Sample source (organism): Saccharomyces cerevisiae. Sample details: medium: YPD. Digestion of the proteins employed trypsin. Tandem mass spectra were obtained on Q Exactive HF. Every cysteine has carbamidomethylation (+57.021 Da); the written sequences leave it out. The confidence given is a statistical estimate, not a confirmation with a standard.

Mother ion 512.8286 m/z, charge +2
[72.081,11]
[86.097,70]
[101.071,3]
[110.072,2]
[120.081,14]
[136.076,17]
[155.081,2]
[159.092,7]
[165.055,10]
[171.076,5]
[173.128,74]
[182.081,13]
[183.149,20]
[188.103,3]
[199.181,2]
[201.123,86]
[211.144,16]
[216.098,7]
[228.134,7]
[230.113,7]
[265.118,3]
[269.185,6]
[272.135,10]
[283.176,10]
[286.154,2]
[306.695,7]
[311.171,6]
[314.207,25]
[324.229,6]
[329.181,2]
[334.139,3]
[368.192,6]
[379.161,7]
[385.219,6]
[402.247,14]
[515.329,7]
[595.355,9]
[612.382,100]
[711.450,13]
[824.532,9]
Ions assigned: 72.08 (immonium V), 86.10 (immonium L/I), 173.13 (a2), 183.15 (int. PI-CO), 201.12 (b2), 211.14 (int. PI), 228.13 (int. LN), 272.14 (y2-NH3), 306.70 (y5++), 314.21 (b3), 324.23 (int. PIL), 385.22 (y3-NH3), 402.25 (y3), 515.33 (y4), 595.36 (y5-NH3), 612.38 (y5), 711.45 (y6), 824.53 (y7)
Assignment: SLLVPILNR (confident)
Molecular formula: C47H85N13O12; Mass error: -1.4 ppm; Explained intensity: 78%; Backbone bonds with an ion: 5 of 8; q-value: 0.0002; Protein: [NU+] prion formation protein 1 (NEW1, Q08972); Taxon: Saccharomyces cerevisiae; Neutral mass: 1023.643 Da; Specificity: one end was not made by the enzyme; Stretches of unproven order: S1-L2, L7-R9